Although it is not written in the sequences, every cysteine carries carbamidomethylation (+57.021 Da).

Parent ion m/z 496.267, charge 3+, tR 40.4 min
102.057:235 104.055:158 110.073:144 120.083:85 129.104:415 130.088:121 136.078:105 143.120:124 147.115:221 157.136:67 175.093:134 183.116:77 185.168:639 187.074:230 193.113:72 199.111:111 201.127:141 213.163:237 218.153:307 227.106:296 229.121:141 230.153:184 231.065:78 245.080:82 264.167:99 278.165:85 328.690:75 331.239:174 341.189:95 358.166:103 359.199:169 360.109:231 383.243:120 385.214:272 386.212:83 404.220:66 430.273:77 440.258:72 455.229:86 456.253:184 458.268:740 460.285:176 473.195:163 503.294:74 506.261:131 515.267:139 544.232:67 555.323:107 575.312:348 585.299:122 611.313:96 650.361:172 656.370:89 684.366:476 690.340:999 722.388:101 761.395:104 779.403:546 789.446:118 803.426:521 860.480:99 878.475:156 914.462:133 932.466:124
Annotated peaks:
147.115 → y1+
218.153 → y2+
331.239 → y3+
460.285 → y4+
575.312 → y5+
690.340 → y6+
803.426 → y7+
932.466 → y8+
515.267 → y9++
230.153 → b2+
359.199 → b3+
458.268 → b4+
555.323 → b5+
278.165 → b5++
684.366 → b6+
129.104 → y1-H2O+
130.088 → y1-NH3+
201.127 → y2-NH3+
914.462 → y8-H2O+
506.261 → y9-H2O++
341.189 → b3-H2O+
440.258 → b4-H2O+
430.273 → a4+
656.370 → a6+
199.111 → internal PE-CO
227.106 → internal PE
229.121 → internal EV
231.065 → internal DD
245.080 → internal DE
358.166 → internal ELD
360.109 → internal DDE
473.195 → internal ELDD
102.057 → imm(E)
Proposed peptides:
1. TKEVPELDDELAK	firm
PTMs: none | Theoretical neutral mass: 1485.7563 Da | Share of listed intensity explained: 61% | Cleavages seen: 11 of 12 | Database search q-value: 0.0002 | Protein's organism: Brochothrix thermosphacta | Measured neutral mass: 1485.779 Da
Apparently also in the isolation window: IVEFVQEK (2+, m/z 496.28): b2+ 213.163, y3+ 404.220, y5+ 650.361, y6+ 779.403, y7+ 878.475

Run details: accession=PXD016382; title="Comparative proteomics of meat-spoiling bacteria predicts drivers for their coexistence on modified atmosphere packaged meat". The sample: material: bacterial cells; medium: meat simulation medium; time: exponential growth phase. The digestion used trypsin. Measured on Q Exactive HF-X (HCD).